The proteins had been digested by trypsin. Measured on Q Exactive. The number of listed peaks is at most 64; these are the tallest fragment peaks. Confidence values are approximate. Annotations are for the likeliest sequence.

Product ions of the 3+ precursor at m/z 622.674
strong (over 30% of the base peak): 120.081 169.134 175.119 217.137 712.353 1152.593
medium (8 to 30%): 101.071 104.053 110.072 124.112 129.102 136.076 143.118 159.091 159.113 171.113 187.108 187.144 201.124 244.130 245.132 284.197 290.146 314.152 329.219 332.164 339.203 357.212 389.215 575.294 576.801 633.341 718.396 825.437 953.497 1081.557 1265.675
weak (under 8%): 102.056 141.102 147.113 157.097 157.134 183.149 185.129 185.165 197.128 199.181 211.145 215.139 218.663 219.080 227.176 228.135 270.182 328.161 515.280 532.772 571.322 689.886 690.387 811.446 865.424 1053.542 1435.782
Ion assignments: 175.119 = y_1 +R; 290.146 = y_2 +D; 389.215 = y_3 +V; 575.294 = y_4 +W; 712.353 = y_5 +H; 825.437 = y_6 +L; 953.497 = y_7 +Q; 1081.557 = y_8 +Q; 1152.593 = y_9 +A; 576.801 = y_9²⁺; 1265.675 = y_10 +I; 633.341 = y_10²⁺; 689.886 = y_11²⁺ +L; 1435.782 = y_12 +G; 718.396 = y_12²⁺; 811.446 = y_14²⁺ +SV; 245.132 = b_2 +LM; 332.164 = b_3 +S; 532.772 = y_8-NH3²⁺; 314.152 = b_3-H2O; 217.137 = a_2; 129.102 = internal VG-CO; 143.118 = internal GL-CO; 157.097 = internal VG; 157.134 = internal IA-CO; 159.113 = internal SV-CO; 171.113 = internal GL; 185.129 = internal IA; 187.108 = internal SV; 199.181 = internal LI-CO; 219.080 = internal MS; 227.176 = internal LI; 244.130 = internal SVG; 270.182 = internal VGL; 284.197 = internal GLI; 328.161 = internal AQQ; 357.212 = internal SVGL; 101.071 = immonium Q; 104.053 = immonium M; 110.072 = immonium H; 159.091 = immonium W; 690.387 = y_11²⁺ iso1
Match: LMSVGLIAQQLHWVDR
Estimated confidence: confident, 99%
Modifications: none
Chemical formula: C84H136N24O22S
Calculated monoisotopic mass: 1864.9982 Da
Order taken from the database: L1-M2